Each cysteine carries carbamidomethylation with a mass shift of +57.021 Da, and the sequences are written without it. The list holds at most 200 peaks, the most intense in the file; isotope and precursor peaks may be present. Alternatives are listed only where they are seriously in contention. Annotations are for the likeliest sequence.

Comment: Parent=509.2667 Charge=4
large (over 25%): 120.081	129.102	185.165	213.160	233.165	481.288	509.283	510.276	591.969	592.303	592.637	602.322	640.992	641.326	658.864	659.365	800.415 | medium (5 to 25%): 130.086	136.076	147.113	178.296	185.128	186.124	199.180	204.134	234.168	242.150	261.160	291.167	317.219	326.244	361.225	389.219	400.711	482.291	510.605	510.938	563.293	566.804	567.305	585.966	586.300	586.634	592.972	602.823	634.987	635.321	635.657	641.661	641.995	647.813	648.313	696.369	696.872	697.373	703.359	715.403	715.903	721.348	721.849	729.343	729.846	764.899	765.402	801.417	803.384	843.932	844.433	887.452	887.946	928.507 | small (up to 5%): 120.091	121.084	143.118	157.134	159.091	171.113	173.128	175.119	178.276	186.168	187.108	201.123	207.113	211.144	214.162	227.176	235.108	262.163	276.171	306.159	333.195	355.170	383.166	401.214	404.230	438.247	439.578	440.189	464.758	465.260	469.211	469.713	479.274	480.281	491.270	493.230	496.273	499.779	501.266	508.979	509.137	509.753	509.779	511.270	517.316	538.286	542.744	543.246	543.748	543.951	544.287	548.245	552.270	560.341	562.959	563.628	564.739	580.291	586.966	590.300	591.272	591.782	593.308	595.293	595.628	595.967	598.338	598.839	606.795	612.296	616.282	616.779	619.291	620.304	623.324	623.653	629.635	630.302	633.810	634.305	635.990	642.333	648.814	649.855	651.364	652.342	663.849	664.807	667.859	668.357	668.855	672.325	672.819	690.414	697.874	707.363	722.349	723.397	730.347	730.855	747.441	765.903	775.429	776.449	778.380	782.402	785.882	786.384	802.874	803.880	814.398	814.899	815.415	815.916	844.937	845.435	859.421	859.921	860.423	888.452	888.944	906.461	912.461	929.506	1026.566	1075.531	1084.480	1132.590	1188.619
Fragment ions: 147.11 (y1 +K), 204.13 (y2 +G), 317.22 (y3 +L), 480.28 (y4 +Y), 690.41 (y6 +PL), 667.86 (y11 2+), 696.37 (y12 2+ +G), 764.90 (y13 2+ +H), 815.42 (y14 2+ +T), 543.95 (y14 3+), 843.93 (y15 2+ +G), 562.96 (y15 3+), 887.45 (y16 2+ +S), 591.97 (y16 3+), 640.99 (y17 3+ +F), 261.16 (b2 +LF), 721.35 (b13 2+), 859.42 (b15 2+ +LY), 129.10 (y1-H2O), 130.09 (y1-NH3), 186.12 (y2-H2O), 187.11 (y2-NH3), 233.17 (a2), 383.17 (int(SGTH)), 548.25 (int(ERDF)), 120.08 (imm(F)), 136.08 (imm(Y)), 121.08 (imm(F) M+1), 234.17 (a2 M+1), 262.16 (b2 M+1), 544.29 (y14 3+ M+1), 563.29 (y15 3+ M+1), 563.63 (y15 3+ M+2), 592.30 (y16 3+ M+1), 592.64 (y16 3+ M+2), 592.97 (y16 3+ M+3), 641.33 (y17 3+ M+1), 641.66 (y17 3+ M+2), 642.00 (y17 3+ M+3), 668.36 (y11 2+ M+1), 668.86 (y11 2+ M+2), 696.87 (y12 2+ M+1), 697.37 (y12 2+ M+2), 697.87 (y12 2+ M+3), 721.85 (b13 2+ M+1), 722.35 (b13 2+ M+2), 765.40 (y13 2+ M+1), 765.90 (y13 2+ M+2), 815.92 (y14 2+ M+1), 844.43 (y15 2+ M+1), 844.94 (y15 2+ M+2), 845.44 (y15 2+ M+3), 859.92 (b15 2+ M+1), 860.42 (b15 2+ M+2)
Possible identities:
1) LFSGTHGPERDFPLYLGK [confident, 99%]
Mods: none; Elemental formula: C95H140N24O26; Precursor error: +0.3 ppm; Explained intensity: 36%; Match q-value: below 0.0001; Source protein: Mediator of DNA damage checkpoint protein 1 (Mdc1, Q5PSV9); Protein positions: 36-53; Protein's organism: Mus musculus

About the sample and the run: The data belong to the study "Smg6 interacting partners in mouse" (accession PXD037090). Biological source: Mus musculus. The protease here was trypsin. Fragmentation was carried out by HCD, with LTQ Orbitrap Elite as the instrument.